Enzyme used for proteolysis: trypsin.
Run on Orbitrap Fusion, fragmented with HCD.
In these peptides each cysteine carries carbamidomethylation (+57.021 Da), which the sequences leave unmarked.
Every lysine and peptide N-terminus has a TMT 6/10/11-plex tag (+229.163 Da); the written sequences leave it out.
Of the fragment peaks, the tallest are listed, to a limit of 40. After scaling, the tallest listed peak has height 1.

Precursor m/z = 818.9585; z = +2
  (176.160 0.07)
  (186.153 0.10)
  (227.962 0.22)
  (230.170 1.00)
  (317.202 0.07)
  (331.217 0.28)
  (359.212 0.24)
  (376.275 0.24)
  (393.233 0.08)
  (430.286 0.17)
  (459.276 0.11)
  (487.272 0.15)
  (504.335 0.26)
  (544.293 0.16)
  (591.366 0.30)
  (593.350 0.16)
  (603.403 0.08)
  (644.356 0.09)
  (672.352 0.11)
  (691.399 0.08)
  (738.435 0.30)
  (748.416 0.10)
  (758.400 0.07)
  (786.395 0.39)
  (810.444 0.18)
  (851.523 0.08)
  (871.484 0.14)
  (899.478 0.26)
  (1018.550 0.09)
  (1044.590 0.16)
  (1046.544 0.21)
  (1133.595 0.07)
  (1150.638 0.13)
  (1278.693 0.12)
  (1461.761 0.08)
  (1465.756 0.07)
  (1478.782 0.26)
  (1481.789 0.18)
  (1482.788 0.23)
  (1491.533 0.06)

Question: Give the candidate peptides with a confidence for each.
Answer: EQGQNIFSQK (high, 99%)

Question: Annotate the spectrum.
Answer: tag ion = 230.170 | b5 = 786.395 | y3 = 591.366 | y4 = 738.435 | a1 = 331.217 | b6 = 899.478 | y2 = 504.335 | b1 = 359.212 | y1 = 376.275 | b7 = 1046.544 | prec-17^2+ = 810.444 | b3 = 544.293 | b2 = 487.272 | a6 = 871.484 | y8 = 1150.638 | y9 = 1278.693 | b4 = 672.352 | a2 = 459.276 | a7 = 1018.550 | a4 = 644.356 | y5 = 851.523 | a5 = 758.400

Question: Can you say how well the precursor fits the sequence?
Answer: A theoretical m/z of 818.9566 puts the error at +2.3 ppm.

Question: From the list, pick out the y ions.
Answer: y1, y2, y3, y4, y5, y8 and y9.